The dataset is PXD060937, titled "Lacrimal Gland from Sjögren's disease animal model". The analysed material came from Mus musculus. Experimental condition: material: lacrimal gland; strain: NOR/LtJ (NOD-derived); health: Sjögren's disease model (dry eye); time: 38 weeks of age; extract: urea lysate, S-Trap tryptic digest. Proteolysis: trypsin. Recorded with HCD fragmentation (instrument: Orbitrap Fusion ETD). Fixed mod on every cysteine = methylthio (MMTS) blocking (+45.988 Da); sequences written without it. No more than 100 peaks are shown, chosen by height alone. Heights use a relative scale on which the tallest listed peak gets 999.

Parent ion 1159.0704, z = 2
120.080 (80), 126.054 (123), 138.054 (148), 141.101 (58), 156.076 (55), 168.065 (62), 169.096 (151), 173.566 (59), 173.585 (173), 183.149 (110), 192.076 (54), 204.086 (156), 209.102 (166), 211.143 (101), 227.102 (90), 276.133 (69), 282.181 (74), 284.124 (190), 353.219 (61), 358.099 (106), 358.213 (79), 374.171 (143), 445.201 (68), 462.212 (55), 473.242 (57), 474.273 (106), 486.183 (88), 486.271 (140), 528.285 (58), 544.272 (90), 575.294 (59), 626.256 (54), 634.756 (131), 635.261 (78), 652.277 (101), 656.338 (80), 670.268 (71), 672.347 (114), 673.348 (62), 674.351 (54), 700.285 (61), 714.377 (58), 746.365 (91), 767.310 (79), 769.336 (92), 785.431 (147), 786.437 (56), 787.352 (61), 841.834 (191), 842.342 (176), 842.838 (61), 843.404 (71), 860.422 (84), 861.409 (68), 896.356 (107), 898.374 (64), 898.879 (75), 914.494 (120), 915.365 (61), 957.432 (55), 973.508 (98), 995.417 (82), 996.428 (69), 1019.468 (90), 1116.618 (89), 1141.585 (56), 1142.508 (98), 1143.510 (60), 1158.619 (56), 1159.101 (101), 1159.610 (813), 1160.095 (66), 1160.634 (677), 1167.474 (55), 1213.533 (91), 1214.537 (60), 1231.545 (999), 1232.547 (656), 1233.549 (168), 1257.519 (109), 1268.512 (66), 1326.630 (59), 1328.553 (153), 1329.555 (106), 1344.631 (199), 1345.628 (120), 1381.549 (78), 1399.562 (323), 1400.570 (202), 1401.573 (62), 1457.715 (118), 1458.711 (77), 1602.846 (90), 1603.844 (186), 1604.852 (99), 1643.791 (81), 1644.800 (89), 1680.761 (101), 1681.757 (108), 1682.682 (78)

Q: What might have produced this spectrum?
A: TSPIFQWLIPDSADTTVTSTH 99%

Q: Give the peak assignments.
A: 156.076: y1; 445.201: y4; 544.272: y5; 746.365: y7; 861.409: y8; 1019.468: y10; 1231.545: y12; 1344.631: y13; 1457.715: y14; 1643.791: y15; 860.422: b7; 973.508: b8; 1213.533: y12-H2O; 1326.630: y13-H2O; 528.285: b5-H2O; 656.338: b6-H2O; 843.404: b7-NH3; 358.213: PIF internal; 462.212: FQW internal; 486.183: PDSAD internal; 486.271: PIFQ internal; 575.294: IFQW internal; 672.347: PIFQW internal; 785.431: PIFQWL internal; 120.080: imm. F; 673.348: PIFQW internal iso1; 674.351: PIFQW internal iso2; 786.437: PIFQWL internal iso1; 1214.537: y12-H2O iso1; 1232.547: y12 iso1; 1233.549: y12 iso2; 1345.628: y13 iso1; 1458.711: y14 iso1; 1644.800: y15 iso1

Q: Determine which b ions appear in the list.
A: b7 and b8.

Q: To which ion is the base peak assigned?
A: The peak at m/z 1231.545 belongs to y12, i.e. the last 12 residues (PDSADTTVTSTH), charge 1+.

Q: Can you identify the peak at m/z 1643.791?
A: The signal at m/z 1643.791 corresponds to y15, namely the last 15 residues (WLIPDSADTTVTSTH), charge 1+.